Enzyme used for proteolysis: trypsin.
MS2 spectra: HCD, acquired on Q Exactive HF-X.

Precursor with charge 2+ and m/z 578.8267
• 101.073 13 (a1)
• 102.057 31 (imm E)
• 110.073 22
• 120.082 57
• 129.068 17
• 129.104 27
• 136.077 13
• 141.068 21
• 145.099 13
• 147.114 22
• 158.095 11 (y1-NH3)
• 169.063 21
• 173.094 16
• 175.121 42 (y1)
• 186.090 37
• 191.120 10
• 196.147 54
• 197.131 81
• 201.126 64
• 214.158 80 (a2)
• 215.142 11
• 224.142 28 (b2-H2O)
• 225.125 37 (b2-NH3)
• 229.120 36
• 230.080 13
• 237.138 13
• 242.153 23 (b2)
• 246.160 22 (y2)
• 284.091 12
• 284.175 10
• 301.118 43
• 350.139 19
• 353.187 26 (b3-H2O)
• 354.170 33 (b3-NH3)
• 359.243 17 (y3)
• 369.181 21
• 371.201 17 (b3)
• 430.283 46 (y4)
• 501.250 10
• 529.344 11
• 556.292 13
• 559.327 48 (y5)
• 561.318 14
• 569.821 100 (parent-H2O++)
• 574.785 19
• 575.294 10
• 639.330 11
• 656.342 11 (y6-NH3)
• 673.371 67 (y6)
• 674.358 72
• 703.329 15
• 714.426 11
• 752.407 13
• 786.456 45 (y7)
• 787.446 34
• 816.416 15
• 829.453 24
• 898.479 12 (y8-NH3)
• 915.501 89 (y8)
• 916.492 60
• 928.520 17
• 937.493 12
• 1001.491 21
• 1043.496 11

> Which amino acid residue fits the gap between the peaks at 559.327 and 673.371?
The spacing comes out at 114.044. That corresponds to asparagine (N), residue mass 114.043.

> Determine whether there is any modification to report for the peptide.
None.

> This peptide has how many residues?
The peptide has 10 residues.

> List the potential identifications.
1. QIELNEALAR | near certain, 99%

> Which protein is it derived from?
Protein GrpE (grpE, A0AB35FX29, Leuconostoc gelidum), residues 41 to 50.

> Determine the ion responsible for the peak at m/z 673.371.
The peak at m/z 673.371 is y6: the last 6 residues (NEALAR), charge 1+.

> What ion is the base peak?
The peak at m/z 569.821 belongs to parent-H2O++, i.e. the whole peptide after loss of water.

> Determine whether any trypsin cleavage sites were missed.
None were missed.